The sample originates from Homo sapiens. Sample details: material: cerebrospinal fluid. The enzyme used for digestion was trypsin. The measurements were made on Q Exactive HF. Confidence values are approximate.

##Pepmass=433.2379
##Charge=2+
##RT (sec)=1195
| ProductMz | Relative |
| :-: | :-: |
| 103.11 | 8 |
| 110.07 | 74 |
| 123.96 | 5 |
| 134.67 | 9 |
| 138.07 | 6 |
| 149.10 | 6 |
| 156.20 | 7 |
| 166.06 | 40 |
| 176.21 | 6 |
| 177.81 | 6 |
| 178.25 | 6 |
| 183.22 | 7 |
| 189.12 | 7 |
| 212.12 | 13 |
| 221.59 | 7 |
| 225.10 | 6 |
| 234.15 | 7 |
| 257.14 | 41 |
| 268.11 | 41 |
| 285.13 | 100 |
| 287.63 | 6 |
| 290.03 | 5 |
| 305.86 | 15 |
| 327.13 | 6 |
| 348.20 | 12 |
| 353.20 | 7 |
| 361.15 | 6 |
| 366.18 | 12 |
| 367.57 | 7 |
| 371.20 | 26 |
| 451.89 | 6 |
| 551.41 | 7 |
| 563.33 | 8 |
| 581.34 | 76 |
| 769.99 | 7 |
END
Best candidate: FHPLHSK, probability 75%; else other, probability 25%
Precursor neutral mass: 864.461 Da
Matched peaks: 234.15: y2 +SK; 371.20: y3 +H; 581.34: y5 +PL; 285.13: b2 +FH; 353.20: y3-H2O; 563.33: y5-H2O; 257.14: a2; 225.10: internal-HS; 348.20: internal-HPL; 110.07: imm H